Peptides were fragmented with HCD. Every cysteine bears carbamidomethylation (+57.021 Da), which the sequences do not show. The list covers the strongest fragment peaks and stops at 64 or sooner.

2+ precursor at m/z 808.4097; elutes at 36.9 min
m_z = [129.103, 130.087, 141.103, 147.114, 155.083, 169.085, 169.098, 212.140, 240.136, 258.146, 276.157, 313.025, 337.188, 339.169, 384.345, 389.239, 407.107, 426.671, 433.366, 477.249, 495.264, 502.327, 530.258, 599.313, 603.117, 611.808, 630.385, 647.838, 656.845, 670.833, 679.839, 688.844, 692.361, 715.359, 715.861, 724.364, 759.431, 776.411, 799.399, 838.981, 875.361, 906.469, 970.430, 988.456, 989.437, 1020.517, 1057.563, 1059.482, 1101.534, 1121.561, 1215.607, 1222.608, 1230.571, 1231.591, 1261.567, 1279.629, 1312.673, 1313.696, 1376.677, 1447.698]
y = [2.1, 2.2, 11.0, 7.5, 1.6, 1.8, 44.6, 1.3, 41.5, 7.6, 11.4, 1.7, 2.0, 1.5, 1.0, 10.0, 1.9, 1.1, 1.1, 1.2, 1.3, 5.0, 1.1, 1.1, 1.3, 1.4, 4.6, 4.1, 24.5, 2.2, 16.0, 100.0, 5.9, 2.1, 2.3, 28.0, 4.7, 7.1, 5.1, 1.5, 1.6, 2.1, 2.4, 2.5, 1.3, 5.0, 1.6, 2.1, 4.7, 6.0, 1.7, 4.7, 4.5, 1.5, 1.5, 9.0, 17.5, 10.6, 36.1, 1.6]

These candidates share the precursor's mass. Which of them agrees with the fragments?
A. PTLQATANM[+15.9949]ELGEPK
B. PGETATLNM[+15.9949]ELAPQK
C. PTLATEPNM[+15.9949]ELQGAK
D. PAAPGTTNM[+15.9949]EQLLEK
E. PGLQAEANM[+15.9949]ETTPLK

D, that is, PAAPGTTNM[+15.9949]EQLLEK. Ion types: b and y; matched: 1 for A, 2 for B, 1 for C, 19 for D and 3 for E.

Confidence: 99%
Ion assignments: 129.103 [y1-H2O], 130.087 [y1-NH3], 141.103 [a2], 147.114 [y1], 155.083 [internal-PG], 169.098 [b2], 212.140 [a3], 240.136 [b3], 258.146 [y2-H2O], 276.157 [y2], 337.188 [b4], 389.239 [y3], 477.249 [b6-H2O], 495.264 [b6], 502.327 [y4], 611.808 [y10++], 630.385 [y5], 656.845 [y12-CH4SO++], 679.839 [y12-H2O++], 688.844 [y12++], 692.361 [y13-CH4SO++], 715.359 [y13-H2O++], 715.861 [y13-H2O++ 13C], 724.364 [y13++], 759.431 [y6], 776.411 [precursor-CH4SO++], 799.399 [precursor-H2O++], 906.469 [y7], 1020.517 [y8], 1057.563 [y9-CH4SO], 1121.561 [y9], 1222.608 [y10], 1279.629 [y11], 1376.677 [y12]